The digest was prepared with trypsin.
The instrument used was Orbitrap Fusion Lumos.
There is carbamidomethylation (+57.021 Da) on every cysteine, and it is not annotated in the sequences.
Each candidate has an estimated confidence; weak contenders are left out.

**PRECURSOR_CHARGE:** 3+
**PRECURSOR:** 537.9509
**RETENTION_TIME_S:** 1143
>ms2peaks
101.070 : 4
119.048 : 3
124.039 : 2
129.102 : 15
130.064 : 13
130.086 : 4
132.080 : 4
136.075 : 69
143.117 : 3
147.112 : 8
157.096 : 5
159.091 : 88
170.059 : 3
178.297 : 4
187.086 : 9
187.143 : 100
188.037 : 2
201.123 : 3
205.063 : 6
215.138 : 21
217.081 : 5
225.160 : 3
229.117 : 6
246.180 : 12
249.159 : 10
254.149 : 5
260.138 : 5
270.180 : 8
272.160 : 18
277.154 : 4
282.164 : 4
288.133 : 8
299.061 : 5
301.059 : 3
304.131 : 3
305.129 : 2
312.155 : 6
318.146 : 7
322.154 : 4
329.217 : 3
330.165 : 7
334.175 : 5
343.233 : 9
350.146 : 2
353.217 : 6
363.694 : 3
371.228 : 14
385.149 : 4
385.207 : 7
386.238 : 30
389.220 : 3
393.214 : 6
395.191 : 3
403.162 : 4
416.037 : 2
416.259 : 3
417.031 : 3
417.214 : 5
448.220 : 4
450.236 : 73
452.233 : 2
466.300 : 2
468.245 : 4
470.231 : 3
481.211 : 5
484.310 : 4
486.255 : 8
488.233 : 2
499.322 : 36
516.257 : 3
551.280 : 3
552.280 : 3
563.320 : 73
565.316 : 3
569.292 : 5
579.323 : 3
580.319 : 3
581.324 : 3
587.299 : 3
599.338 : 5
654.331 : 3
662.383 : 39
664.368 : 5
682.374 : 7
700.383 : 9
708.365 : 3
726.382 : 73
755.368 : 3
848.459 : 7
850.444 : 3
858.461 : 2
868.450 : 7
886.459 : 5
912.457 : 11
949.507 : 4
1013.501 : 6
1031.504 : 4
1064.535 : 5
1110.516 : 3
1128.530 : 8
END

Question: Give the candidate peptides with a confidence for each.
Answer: TLGVIDTWYLGM[Oxidation]VK (0.99)

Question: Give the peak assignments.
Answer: y1-H2O (129.10), y1-NH3 (130.09), imm(Y) (136.08), y1 (147.11), int GV (157.10), imm(W) (159.09), a2 (187.14), int ID-CO (201.12), int GM[Oxidation] (205.06), b2 (215.14), int DT (217.08), int ID (229.12), y2 (246.18), int YL-CO (249.16), b3-H2O (254.15), int TW-CO (260.14), int LGV (270.18), b3 (272.16), int YL (277.15), y5^2 (282.16), int TW (288.13), int GM[Oxidation]V (304.13), int IDT-H2O (312.16), int LGM[Oxidation] (318.15), int WY-CO (322.15), y3-CH4SO (329.22), int IDT (330.17), int YLG (334.18), a4 (343.23), int WY (350.15), b4-H2O (353.22), y6^2 (363.69), b4 (371.23), int DTW-H2O (385.15), int GVID (385.21), y4-CH4SO (386.24), y3 (393.21), int DTW (403.16), int LGM[Oxidation]V (417.21), y7-NH3^2 (448.22), y4 (450.24), b5-H2O (466.30), int YLGM[Oxidation] (481.21), b5 (484.31), y5-CH4SO (499.32), y5 (563.32), b6-H2O (581.32), b6 (599.34), y6-CH4SO (662.38), b7-H2O (682.37), b7 (700.38), y6 (726.38), y7-CH4SO (848.46), b8-H2O (868.45), b8 (886.46), y7 (912.46), y8-CH4SO (949.51), y8 (1013.50), b9-H2O (1031.50), y9-CH4SO (1064.54), y9-H2O (1110.52), y9 (1128.53)

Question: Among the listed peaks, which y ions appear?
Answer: y1, y2, y3, y4, y5, y6, y7, y8 and y9.